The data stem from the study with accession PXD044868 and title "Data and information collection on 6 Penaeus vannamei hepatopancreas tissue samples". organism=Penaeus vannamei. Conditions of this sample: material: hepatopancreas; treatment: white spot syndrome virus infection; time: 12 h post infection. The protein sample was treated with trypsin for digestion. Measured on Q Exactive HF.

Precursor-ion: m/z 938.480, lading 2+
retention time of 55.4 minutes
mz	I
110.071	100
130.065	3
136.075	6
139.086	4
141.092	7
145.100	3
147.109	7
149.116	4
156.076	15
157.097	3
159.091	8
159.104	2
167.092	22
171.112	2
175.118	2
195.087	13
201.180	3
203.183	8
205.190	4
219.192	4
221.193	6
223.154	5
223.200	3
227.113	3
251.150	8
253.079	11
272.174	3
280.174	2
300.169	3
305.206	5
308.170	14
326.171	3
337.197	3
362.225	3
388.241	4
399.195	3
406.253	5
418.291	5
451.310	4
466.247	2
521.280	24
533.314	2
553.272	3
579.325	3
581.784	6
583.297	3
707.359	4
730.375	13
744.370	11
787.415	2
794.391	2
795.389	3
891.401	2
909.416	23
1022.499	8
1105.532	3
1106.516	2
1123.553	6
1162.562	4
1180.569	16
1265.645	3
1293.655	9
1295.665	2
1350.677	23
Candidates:
1. (+304.21)-TDWSDITGIGHLWA (high)
Calculated mass: 1874.9470 Da
Share of listed intensity explained: 65%
Bond coverage: 11 of 13
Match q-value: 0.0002
Measured neutral mass: 1874.945 Da
Termini: one end was not made by the enzyme
Residues the ladder does not order: L12-A14
Peaks accounted for:
110.071 imm. H
159.091 imm. W
167.092 int GH-CO
171.112 int GI
195.087 int GH
223.154 int HL-CO
251.150 int HL
272.174 int LW-CO
300.169 int LW
308.170 int IGH
406.253 b1
521.280 b2
583.297 y5
707.359 b3
744.370 b11^2
794.391 b4
891.401 b5-H2O
909.416 b5
1022.499 b6
1105.532 b7-H2O
1123.553 b7
1162.562 b8-H2O
1180.569 b8
1293.655 b9
1350.677 b10